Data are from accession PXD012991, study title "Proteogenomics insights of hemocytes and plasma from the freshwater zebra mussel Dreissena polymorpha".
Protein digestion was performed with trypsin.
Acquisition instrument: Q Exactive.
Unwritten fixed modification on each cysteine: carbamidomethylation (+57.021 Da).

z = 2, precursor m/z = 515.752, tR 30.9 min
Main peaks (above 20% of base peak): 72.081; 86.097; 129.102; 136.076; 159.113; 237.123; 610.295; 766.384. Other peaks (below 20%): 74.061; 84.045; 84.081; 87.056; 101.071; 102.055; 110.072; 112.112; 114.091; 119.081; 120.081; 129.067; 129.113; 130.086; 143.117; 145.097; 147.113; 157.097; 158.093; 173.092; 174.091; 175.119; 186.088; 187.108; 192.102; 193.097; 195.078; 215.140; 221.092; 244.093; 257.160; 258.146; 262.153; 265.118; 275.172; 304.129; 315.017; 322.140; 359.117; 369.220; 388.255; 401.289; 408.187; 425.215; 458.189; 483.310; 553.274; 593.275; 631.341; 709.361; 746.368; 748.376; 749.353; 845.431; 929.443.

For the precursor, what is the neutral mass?
Take the m/z, subtract 1.00728, multiply what remains by 2, and you get 1029.489 Da.

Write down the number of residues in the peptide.
9 residues long.

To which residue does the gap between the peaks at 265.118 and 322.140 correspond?
Spacing 57.022 -> glycine (G), residue mass 57.021.

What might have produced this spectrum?
1. TYGVGQYSR [99%]

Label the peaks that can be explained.
72.081 -> immonium V, 74.061 -> a(1), 84.045 -> immonium Q-NH3, 101.071 -> immonium Q, 129.102 -> int. GV-CO, 129.113 -> immonium R, 136.076 -> immonium Y, 157.097 -> int. GV, 158.093 -> y(1)-NH3, 175.119 -> y(1), 186.088 -> int. GQ, 193.097 -> int. YG-CO, 221.092 -> int. YG, 237.123 -> a(2), 262.153 -> y(2), 265.118 -> b(2), 304.129 -> b(3)-H2O, 322.140 -> b(3), 408.187 -> y(3)-NH3, 425.215 -> y(3), 553.274 -> y(4), 610.295 -> y(5), 709.361 -> y(6), 748.376 -> y(7)-H2O, 749.353 -> y(7)-NH3, 766.384 -> y(7), 929.443 -> y(8)
Likely also present: SVVDNELQK, charge 2, m/z 516.27; its peaks: 147.113 -> y(1), 187.108 -> b(2), 275.172 -> y(2), 388.255 -> y(3), 631.341 -> y(5), 746.368 -> y(6), 845.431 -> y(7)